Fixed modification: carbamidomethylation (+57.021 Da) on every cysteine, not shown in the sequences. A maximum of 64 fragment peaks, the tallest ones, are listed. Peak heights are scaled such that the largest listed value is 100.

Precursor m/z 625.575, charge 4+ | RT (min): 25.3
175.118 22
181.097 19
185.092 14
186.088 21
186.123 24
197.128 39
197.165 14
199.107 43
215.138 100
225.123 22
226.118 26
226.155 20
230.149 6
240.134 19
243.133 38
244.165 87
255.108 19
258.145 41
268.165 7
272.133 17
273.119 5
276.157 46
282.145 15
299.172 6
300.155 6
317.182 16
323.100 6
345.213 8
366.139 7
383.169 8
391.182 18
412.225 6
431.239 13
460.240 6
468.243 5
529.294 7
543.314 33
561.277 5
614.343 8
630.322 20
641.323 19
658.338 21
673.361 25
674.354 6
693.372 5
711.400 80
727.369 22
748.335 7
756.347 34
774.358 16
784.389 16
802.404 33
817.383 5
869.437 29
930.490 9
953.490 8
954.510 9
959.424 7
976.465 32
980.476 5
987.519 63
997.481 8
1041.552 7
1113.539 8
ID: ELAPTTTKEPTSTTSDKPAPTTPK (90%)
PTMs: none; Chemical formula: C107H179N27O41; Monoisotopic mass: 2498.2752 Da; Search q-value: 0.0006; Taxon: Homo sapiens; Observed mass: 2498.271 Da; Stretches of unproven order: E1-L2, A3-T14, D16-K17, P20-T21, P23-K24
Assignments: 215.138 [a2], 225.123 [b2-H2O], 226.155 [y2-H2O], 243.133 [b2], 244.165 [y2], 282.145 [int. PTT-H2O], 300.155 [int. PTT], 345.213 [y3], 391.182 [int. TSTT], 460.240 [int. TTKE], 468.243 [int. PAPTT], 529.294 [int. PTTTK], 543.314 [y5], 614.343 [y6], 658.338 [int. PTTTKE], 711.400 [y7], 953.490 [b9-H2O], 954.510 [y9], 1041.552 [y10]
Another precursor seems to contribute: KLSDDNTIGKEEIQQR/3 at m/z 625.32, with 175.118 [y1], 673.361 [y5], 774.358 [b7], 802.404 [y6], 987.519 [y8]

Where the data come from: Origin (species): Homo sapiens. Experimental condition: material: left anterior descending coronary artery, distal segment. Protease used: trypsin. Fragmentation: HCD; instrument: Q Exactive HF.